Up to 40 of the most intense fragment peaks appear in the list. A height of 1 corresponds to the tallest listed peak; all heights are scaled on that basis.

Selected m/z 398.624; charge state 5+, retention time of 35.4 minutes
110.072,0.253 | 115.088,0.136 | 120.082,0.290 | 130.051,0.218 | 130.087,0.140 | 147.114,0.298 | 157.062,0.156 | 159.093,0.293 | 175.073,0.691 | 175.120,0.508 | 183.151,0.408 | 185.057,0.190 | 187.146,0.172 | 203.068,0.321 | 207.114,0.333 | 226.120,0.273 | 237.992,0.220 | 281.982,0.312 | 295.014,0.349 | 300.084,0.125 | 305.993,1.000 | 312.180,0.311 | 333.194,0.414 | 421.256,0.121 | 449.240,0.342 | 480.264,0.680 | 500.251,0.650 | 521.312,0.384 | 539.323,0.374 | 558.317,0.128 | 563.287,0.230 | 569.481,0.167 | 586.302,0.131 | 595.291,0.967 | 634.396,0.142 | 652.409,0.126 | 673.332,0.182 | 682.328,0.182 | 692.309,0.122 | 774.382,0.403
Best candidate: LTLGPGLQPLPQTSHHHR
Estimated confidence: 99%
Alternative assignments: none close
Formula: C88H141N29O24 | Matched intensity: 31% | Neutral mass: 1988.084 Da
Ions assigned:
  175.120 y1
  312.180 y2
  449.240 y3
  586.302 y4
  673.332 y5
  774.382 y6
  500.251 y8++
  539.323 b6
  652.409 b7
  521.312 b6-H2O
  634.396 b7-H2O
  187.146 a2
  110.072 imm(H)

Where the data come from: Taxon: Homo sapiens. How were the ions fragmented? By HCD.